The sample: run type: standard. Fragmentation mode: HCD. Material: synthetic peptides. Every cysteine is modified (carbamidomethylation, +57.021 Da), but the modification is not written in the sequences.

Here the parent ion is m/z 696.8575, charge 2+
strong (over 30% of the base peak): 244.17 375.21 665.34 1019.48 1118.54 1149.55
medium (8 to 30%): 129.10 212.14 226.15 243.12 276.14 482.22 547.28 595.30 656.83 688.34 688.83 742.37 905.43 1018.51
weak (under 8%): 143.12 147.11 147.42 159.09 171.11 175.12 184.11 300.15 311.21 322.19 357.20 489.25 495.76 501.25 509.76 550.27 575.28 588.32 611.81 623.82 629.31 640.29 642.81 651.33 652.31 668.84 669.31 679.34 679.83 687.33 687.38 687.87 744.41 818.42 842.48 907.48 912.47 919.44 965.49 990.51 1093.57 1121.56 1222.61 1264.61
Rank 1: GLEWYRNVMPK, probability 99%
Calculated monoisotopic mass: 1391.7020 Da | Bond coverage: 9 of 10 | Stretches of unproven order: G1-L2
Fragment assignments:
y(2): 244.17
b(9): 1149.55
y(3): 375.21
b(8): 1018.51
y(2)-H2O: 226.15
precursor-NH3++: 688.34
y(1)-H2O: 129.10
y(8)++: 547.28
y(9)++: 611.81
y(1): 147.11
a(9): 1121.56
b(8)++: 509.76
y(7): 907.48
b(2): 171.11
y(8): 1093.57
a(2): 143.12
a(8): 990.51
b(3): 300.15
b(7): 919.44
immonium W: 159.09
y(6): 744.41
y(3)-H2O: 357.20
b(9)++: 575.28
y(5): 588.32
b(8)-NH3++: 501.25
y(9): 1222.61